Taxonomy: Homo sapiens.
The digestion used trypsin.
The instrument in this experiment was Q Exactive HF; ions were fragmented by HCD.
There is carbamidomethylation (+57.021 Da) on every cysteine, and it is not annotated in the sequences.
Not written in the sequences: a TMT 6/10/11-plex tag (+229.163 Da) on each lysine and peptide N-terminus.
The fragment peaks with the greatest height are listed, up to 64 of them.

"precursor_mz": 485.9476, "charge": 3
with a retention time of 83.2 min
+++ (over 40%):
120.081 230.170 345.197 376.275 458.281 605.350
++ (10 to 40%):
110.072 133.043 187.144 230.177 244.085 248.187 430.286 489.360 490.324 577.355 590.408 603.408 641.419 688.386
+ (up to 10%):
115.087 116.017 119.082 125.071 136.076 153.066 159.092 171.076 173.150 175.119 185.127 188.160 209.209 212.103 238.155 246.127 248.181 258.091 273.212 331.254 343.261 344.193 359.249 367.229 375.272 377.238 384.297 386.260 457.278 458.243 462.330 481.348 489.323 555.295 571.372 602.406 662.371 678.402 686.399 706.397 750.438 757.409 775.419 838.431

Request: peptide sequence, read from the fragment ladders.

Converting the precursor at m/z 485.9476 (3+) to neutral mass gives 1454.821 Da.

y series, reading in from the C-terminus, initial value water plus a proton (19.018):
y1 376.275: +357.257 = K(+229.16)
y2 489.360: +113.085 = L/I
y3 590.408: +101.048 = T
y4 750.438: +160.030 = C(+57.02)
Going from the last y ion to the whole peptide (MH+): 705.39 = a stretch that the mass alone does not identify

b series, read from the N-terminus, beginning at a proton (1.007):
b1 345.197: +344.190 = D with the terminal +229.16
b2 458.281: +113.084 = L/I
b3 605.350: +147.069 = F
b4 706.397: +101.047 = T

Sequence matched: DLFTCTIK (theoretical mass 1454.821 Da). Telling L from I takes more than these masses.

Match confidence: 0.99
Interpreted peaks: imm(F) = 120.081, imm(C(cam)) = 133.043, tag ion = 230.170, b1 = 345.197, y1-NH3 = 359.249, y1 = 376.275, a2 = 430.286, b2 = 458.281, y2 = 489.360, a3 = 577.355, y3 = 590.408, b3 = 605.350, a4 = 678.402, b4-H2O = 688.386, b4 = 706.397, y4 = 750.438